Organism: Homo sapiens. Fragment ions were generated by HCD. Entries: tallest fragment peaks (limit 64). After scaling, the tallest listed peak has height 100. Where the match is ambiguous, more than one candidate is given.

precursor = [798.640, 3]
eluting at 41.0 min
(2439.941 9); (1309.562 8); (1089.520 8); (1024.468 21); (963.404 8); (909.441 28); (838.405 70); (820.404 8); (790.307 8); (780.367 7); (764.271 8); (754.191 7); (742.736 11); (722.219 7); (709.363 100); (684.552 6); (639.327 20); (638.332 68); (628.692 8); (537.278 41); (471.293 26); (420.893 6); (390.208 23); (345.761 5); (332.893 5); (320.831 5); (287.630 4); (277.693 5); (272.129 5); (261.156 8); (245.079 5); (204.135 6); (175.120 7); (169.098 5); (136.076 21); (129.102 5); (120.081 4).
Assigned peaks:
120.081  imm(F)
169.098  PA internal
175.120  y1
390.208  y3
537.278  y4
638.332  y5
709.363  y6
820.404  y7-H2O
838.405  y7
909.441  y8
1024.468  y9
Possible identities:
- [+42.0106]-C[+57.0215]SPDGC[+57.0215]HADPAC[+57.0215]DAEATFSQR: 0.90
PTMs: acetylation on the N-terminus, carbamidomethylation on C1, carbamidomethylation on C6 and carbamidomethylation on C12 | Theoretical neutral mass: 2392.9107 Da | Backbone bonds with an ion: 8 of 20 | Species: Homo sapiens | Precursor neutral mass: 2392.898 Da